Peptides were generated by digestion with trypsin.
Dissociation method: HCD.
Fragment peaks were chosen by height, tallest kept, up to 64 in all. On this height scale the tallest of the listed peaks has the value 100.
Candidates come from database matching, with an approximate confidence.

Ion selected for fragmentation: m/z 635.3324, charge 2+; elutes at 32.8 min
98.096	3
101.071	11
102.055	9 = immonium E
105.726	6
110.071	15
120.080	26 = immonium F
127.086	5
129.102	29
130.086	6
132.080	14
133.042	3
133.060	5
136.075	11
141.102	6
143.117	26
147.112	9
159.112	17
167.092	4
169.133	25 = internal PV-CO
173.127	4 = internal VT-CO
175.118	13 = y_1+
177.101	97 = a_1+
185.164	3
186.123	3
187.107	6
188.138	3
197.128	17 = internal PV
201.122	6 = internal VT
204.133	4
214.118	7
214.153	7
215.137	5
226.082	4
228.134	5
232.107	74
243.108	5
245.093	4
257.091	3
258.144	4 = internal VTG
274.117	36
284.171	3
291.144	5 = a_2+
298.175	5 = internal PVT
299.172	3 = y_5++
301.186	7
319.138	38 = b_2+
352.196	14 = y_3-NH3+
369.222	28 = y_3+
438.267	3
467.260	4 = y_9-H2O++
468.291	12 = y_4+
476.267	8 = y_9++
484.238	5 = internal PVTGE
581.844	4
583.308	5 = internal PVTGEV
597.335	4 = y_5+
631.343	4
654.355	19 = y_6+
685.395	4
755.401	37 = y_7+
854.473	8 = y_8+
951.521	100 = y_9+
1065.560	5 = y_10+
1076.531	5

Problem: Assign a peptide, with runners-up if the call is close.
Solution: [+57.0215]-FNPVTGEVPPR, 0.85